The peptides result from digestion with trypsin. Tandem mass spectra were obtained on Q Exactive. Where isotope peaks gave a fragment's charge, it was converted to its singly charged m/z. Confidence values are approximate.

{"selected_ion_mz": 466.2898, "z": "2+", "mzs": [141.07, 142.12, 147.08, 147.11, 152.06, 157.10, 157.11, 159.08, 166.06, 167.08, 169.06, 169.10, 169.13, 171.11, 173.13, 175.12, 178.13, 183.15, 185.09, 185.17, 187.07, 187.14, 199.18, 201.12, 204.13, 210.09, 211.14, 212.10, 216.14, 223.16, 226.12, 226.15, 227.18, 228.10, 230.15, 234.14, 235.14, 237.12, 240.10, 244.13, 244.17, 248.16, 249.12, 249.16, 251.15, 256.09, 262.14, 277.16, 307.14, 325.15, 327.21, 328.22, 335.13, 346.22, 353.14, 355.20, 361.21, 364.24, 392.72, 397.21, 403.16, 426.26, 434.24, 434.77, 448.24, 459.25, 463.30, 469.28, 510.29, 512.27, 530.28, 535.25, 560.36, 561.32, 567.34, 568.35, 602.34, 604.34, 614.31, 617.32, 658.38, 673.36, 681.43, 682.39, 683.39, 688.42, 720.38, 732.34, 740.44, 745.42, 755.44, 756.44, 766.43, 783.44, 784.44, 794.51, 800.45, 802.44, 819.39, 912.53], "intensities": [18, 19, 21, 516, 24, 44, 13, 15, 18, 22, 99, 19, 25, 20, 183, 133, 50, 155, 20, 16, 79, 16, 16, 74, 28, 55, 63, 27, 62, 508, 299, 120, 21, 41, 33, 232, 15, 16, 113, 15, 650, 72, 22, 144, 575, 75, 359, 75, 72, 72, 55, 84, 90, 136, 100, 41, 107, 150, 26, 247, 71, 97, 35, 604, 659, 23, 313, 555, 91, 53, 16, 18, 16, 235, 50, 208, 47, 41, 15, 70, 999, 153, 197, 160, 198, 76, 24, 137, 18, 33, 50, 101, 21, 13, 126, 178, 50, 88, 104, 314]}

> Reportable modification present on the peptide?
No, none to report.

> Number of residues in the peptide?
The peptide has 8 residues.

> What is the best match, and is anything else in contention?
HLLVPQPK
Assignment confidence: 0.99

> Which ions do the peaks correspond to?
147.11: y1
244.17: y2
469.28: y4
235.14: y4++
568.35: y5
681.43: y6
794.51: y7
251.15: b2
364.24: b3
463.30: b4
560.36: b5
688.42: b6
226.15: y2-H2O
355.20: y3-NH3
346.22: b3-H2O
223.16: a2

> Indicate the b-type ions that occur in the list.
b2, b3, b4, b5 and b6.